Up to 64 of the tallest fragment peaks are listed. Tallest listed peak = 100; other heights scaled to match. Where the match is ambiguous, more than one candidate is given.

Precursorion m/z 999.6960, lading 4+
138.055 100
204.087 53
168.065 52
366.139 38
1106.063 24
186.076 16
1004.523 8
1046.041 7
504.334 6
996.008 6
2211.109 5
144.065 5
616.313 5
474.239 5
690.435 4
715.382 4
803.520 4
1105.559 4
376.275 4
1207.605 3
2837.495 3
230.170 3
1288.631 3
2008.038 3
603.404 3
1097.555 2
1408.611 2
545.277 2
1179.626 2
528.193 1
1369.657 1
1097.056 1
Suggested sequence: [TMT6plex]-EDAAVN[Glycan:HexNAc5Hex6]C[Carbamidomethyl]TDISVQK[TMT6plex]
How sure: 90%
Modifications: a TMT 6/10/11-plex tag on the N-terminus, an N-glycan of composition HexNAc5Hex6 on N6, carbamidomethylation on C7 and a TMT 6/10/11-plex tag on K14
Formula: C154[13C]8H269N25[15N]2O85S
Monoisotopic mass: 3994.7487 Da
Explained intensity: 93%
Bonds covered: 10 of 13
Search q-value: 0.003
Taxon: Homo sapiens
Stretches of unproven order: E1-D2, C7-D9
Ions assigned: y1 (376.275) | y2 (504.334) | y3 (603.404) | y4 (690.435) | y5 (803.520) | y8 (1179.626) | b2 (474.239) | b3 (545.277) | b4 (616.313) | b5 (715.382) | HexNAc fragment oxonium (138.055) | HexNAc fragment oxonium (144.065) | HexNAc-2H2O oxonium (168.065) | HexNAc-H2O oxonium (186.076) | HexNAc oxonium (204.087) | HexHexNAc oxonium (366.139) | Hex2HexNAc oxonium (528.193) | Y0(2+) (1004.523) | Y1(2+) (1106.063) | Y2(2+) (1207.605) | Y3(2+) (1288.631) | Y4(2+) (1369.657) | Y0 (2008.038) | Y1 (2211.109) | intact tag (230.170)

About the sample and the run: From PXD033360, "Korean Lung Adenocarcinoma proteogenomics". The sample was obtained from Homo sapiens. Recorded for this sample: material: lung tissue; clinical group: never-smoker lung adenocarcinoma without EGFR or ALK alteration; extract: tryptic peptides, high-pH reversed-phase fraction, global proteome; fraction: 10. The proteins underwent trypsin digestion. Instrument: Q Exactive; fragmentation: HCD.